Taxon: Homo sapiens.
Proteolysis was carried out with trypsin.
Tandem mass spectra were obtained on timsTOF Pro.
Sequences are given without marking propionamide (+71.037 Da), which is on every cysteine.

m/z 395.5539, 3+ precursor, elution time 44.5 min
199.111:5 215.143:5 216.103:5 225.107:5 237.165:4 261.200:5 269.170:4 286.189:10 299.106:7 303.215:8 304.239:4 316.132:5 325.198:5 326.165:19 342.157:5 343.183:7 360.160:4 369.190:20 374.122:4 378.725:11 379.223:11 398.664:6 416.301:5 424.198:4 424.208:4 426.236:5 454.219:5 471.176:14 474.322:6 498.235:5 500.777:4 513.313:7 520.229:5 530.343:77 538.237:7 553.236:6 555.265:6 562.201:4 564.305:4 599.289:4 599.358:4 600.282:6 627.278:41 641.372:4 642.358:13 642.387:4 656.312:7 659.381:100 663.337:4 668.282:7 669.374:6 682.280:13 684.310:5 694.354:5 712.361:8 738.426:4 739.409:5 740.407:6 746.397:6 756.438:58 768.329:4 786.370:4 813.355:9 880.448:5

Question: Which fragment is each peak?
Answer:
303.22: y2 +KR
416.30: y3 +L
237.17: y4^2+ +G
530.34: y5 +G
659.38: y6 +E
756.44: y7 +P
378.73: y7^2+
316.13: b2 +WE
286.19: y2-NH3
513.31: y5-NH3
641.37: y6-H2O
642.36: y6-NH3
738.43: y7-H2O
739.41: y7-NH3

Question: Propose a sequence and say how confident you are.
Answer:
  WEIPEGGLKR (99%)

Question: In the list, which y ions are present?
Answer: y2, y3, y4, y5, y6 and y7.